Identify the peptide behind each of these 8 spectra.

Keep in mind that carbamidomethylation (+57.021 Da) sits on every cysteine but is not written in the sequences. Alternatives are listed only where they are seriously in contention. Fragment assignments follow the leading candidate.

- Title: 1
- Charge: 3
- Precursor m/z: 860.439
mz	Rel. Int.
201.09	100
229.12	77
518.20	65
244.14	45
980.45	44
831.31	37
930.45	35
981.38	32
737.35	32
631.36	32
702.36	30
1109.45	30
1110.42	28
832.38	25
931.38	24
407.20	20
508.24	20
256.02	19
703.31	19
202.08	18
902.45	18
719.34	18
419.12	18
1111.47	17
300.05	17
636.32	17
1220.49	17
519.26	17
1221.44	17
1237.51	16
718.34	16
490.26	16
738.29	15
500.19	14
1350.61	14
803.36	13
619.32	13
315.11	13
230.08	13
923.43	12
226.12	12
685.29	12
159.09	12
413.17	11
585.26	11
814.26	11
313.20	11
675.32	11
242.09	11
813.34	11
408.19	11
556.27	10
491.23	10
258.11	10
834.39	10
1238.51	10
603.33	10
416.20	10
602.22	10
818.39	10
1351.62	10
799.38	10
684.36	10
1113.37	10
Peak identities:
imm(W): 159.09
a2: 201.09
y2-H2O: 226.12
b2: 229.12
y2: 244.14
b3: 300.05
y3: 407.20
y4-H2O: 490.26
y4: 508.24
y5-NH3 or y10^2: 619.32
y5: 636.32
b7: 718.34
y6-H2O: 719.34
y6: 737.35
y6+i: 738.29
b8-H2O: 799.38
a9: 902.45
y7: 923.43
b9: 930.45
y8: 980.45
y8+i: 981.38
y9: 1109.45
y10-NH3: 1220.49
y10: 1237.51
y10+i: 1238.51
y11: 1350.61
y11+i: 1351.62
Plausible peptides:
  DLAPGTYVIAEVIQEGWTQTYPK | 98%
Mods: none | Elemental formula: C119H179N27O37 | Matched intensity: 52% | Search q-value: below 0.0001 | Stretches of unproven order: D1-L2, P4-Y7, V8-I9, A10-V12, P22-K23

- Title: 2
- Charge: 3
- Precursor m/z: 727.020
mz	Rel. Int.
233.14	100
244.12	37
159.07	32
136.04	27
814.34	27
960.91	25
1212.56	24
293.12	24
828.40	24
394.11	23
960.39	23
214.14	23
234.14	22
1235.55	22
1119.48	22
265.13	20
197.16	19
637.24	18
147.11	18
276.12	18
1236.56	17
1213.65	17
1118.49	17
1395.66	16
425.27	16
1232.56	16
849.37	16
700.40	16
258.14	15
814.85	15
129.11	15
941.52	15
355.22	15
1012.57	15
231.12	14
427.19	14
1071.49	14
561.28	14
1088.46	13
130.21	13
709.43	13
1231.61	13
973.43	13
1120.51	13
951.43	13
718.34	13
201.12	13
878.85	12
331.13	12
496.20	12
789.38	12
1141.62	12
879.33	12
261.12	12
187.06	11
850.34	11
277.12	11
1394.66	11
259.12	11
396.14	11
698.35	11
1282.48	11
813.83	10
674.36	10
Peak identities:
y1-H2O: 129.11
imm(Y): 136.04
y1: 147.11
a2: 233.14
b2-NH3: 244.12
y2-H2O: 258.14
b2: 261.12
y2: 276.12
a3: 396.14
y7^2: 425.27
y5: 637.24
y11^2: 698.35
y13^2: 814.34
b13-H2O^2: 828.40
y7: 849.37
y7+i: 850.34
y14^2 or b14-H2O^2: 878.85
y15^2: 960.39
y9: 1118.49
y10: 1231.61
y11: 1394.66
Plausible peptides:
  FIYETMYILRPDMTEEK | 99%
Mods: none | Elemental formula: C99H151N21O30S2 | Matched intensity: 40% | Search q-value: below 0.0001 | Stretches of unproven order: F1-I2, Y3-E4, T5-M6, L9-R10, P11-D12, M13-E15

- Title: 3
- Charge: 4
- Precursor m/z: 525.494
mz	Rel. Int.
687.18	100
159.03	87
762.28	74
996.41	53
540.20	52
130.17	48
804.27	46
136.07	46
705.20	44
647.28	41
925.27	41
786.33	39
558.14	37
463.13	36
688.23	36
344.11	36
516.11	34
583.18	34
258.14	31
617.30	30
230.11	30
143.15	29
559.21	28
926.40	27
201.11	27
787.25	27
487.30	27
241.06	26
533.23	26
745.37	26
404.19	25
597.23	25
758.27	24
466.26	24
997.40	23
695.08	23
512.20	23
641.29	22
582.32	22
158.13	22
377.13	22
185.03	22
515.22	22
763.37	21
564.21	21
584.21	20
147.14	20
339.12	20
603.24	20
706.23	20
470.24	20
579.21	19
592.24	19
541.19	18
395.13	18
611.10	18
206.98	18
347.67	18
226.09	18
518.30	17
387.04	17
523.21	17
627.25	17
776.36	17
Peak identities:
imm(Y): 136.07
y1: 147.14
imm(W): 159.03
a2: 230.11
b2-NH3: 241.06
b2: 258.14
b3-H2O: 377.13
b3: 395.13
y3: 404.19
y7^2: 463.13
y4-H2O: 515.22
y4: 533.23
b4-H2O: 540.20
b4: 558.14
y9^2: 592.24
y5: 647.28
b5-H2O: 687.18
b5-H2O+i: 688.23
b5: 705.20
b5+i: 706.23
y6: 762.28
y6+i: 763.37
b6: 804.27
y7: 925.27
y7+i: 926.40
y8: 996.41
y8+i: 997.40
Plausible peptides:
  EQHYM(ox)VIWAYDNEKEK | 98%
Mods: oxidation on M5 | Elemental formula: C94H135N23O30S | Matched intensity: 54% | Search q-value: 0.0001 | Stretches of unproven order: E1-Q2, K14-E15

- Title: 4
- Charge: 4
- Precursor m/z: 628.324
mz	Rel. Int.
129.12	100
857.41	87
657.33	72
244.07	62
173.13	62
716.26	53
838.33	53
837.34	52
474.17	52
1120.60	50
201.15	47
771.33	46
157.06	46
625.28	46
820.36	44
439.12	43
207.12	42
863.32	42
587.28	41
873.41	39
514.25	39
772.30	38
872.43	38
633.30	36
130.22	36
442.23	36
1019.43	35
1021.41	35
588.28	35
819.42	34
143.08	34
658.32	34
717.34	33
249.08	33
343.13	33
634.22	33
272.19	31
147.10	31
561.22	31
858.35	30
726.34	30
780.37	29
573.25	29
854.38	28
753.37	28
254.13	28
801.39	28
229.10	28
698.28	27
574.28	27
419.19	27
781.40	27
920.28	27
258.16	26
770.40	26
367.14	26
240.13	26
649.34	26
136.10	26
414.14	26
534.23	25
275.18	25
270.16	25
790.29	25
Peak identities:
a2 or y1-H2O: 129.12
y1: 147.10
b2: 157.06
b3-H2O: 240.13
b3 or y2-NH3: 258.16
y2: 275.18
b6-H2O: 573.25
y6: 657.33
y6+i: 658.32
y13^2: 726.34
y7-H2O: 753.37
y7: 771.33
b9-NH3: 801.39
b16^2: 820.36
y8-H2O: 854.38
y8: 872.43
y9: 1019.43
y10: 1120.60
Plausible peptides:
  GVTVSFLGGELDSQTFTNPADVKK | 90%
Mods: none | Elemental formula: C111H176N28O38 | Matched intensity: 30% | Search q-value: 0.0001 | Stretches of unproven order: G1-V2, T3-L11, D12-Q14, P19-V22

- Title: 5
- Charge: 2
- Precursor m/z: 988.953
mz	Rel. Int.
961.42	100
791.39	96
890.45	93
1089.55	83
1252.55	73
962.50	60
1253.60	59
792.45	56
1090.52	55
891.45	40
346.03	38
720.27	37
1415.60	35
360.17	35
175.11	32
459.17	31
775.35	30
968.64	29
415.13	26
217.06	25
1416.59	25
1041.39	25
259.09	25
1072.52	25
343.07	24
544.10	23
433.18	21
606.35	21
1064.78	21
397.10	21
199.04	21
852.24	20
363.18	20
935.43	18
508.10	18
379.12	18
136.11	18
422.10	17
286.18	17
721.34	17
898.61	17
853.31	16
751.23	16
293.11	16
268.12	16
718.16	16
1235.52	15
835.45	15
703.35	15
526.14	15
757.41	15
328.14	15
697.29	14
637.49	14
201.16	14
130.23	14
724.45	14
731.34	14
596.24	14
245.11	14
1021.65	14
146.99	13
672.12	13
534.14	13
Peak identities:
imm(Y): 136.11
y1: 175.11
b2-H2O: 199.04
b2: 217.06
b3-H2O: 286.18
y3-NH3: 343.07
y3: 360.17
b4-H2O: 415.13
b4: 433.18
y4: 459.17
a5: 534.14
b5-H2O: 544.10
y5: 606.35
a6: 697.29
y6-NH3: 703.35
y6: 720.27
y6+i: 721.34
y7: 791.39
y7+i: 792.45
y8: 890.45
y8+i: 891.45
y9: 961.42
y9+i: 962.50
y10-NH3: 1072.52
y10: 1089.55
y10+i: 1090.52
y11: 1252.55
y11+i: 1253.60
y12: 1415.60
y12+i: 1416.59
Plausible peptides:
  ESSEEYYQAVANFVANR | 99%
Mods: none | Elemental formula: C86H125N23O31 | Matched intensity: 66% | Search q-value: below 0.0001 | Stretches of unproven order: E1-S2, S3-E4, A15-N16

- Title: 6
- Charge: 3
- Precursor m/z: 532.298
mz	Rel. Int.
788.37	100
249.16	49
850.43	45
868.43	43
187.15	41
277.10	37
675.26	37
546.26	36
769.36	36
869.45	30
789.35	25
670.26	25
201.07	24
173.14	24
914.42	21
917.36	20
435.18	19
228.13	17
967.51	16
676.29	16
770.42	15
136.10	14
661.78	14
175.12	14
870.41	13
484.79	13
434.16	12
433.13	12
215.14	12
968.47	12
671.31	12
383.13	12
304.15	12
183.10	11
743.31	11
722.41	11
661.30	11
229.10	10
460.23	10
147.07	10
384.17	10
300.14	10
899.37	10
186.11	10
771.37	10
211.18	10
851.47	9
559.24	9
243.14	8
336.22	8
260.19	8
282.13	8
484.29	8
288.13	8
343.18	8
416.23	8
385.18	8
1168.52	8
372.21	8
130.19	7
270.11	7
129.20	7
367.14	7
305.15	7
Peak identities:
y1-H2O: 129.20
y1-NH3: 130.19
y1: 147.07
b2: 228.13
b3-NH3: 282.13
y3-NH3: 288.13
y4-H2O: 416.23
y12^3: 433.13
y4: 434.16
y8^2: 435.18
y9^2: 484.29
y6: 670.26
y6+i: 671.31
y7: 769.36
y7+i: 770.42
y8: 868.43
y8+i: 869.45
y9: 967.51
y9+i: 968.47
Plausible peptides:
  LNAESLVVVHVEGTK | 99%
Mods: none | Elemental formula: C70H119N19O23 | Matched intensity: 28% | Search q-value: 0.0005 | Stretches of unproven order: L1-N2, E4-L6, H10-V11, E12-T14

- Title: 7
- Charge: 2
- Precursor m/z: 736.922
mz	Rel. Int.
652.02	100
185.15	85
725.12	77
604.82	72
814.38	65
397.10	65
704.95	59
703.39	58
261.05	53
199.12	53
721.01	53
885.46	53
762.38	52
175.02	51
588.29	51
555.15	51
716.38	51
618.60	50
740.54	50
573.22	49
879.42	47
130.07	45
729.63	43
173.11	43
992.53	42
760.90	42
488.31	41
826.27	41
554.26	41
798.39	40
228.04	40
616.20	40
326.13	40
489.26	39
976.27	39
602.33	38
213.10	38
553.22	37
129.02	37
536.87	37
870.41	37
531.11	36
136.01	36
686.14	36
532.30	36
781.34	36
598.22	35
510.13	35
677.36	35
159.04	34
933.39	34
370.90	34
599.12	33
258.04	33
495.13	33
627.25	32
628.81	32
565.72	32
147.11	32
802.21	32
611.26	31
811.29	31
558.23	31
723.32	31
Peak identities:
y1-H2O: 129.02
y1: 147.11
a2: 185.15
b2: 213.10
b3: 326.13
y6 or b5: 588.29
y8: 814.38
y9: 885.46
Plausible peptides:
  VIIDFAPEVAISAK | 90%
Mods: none | Elemental formula: C69H113N15O20 | Matched intensity: 14% | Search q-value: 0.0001 | Stretches of unproven order: V1-I2, D4-F5, P7-A13

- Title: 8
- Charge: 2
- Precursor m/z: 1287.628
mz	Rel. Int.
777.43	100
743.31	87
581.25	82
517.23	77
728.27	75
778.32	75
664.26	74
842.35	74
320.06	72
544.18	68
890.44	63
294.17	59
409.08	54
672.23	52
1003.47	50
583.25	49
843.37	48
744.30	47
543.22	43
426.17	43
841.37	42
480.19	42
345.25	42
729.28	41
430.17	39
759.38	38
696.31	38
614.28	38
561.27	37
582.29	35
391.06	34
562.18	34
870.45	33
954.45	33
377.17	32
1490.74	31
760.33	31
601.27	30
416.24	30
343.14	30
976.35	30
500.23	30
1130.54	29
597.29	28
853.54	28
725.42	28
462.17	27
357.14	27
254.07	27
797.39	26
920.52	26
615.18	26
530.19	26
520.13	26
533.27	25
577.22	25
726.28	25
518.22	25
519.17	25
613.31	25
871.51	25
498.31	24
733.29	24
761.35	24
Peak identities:
y2: 294.17
y3: 409.08
y4-H2O: 462.17
y4: 480.19
b5-H2O: 544.18
y5: 581.25
y5+i: 582.29
b6-H2O: 672.23
y6: 728.27
y6+i: 729.28
a7: 733.29
b7-H2O: 743.31
b7-H2O+i: 744.30
b7: 761.35
y7: 841.37
y8: 954.45
Plausible peptides:
  ELGFDQAQMTDASLLILFTADM(ox)K | 99%
Mods: oxidation on M22 | Elemental formula: C113H180N26O38S2 | Matched intensity: 30% | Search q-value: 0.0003 | Stretches of unproven order: E1-A7, Q8-L15, M22-K23

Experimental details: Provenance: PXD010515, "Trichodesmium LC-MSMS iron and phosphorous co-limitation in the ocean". The sample was sourced from Trichodesmium erythraeum IMS101. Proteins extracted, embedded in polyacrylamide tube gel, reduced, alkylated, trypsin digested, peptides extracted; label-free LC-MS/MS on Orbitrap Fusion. Recorded for this sample: strain: IMS101. Digested with trypsin. The peptides were measured on Orbitrap Fusion. Expect fragment mass errors of up to 0.5 m/z.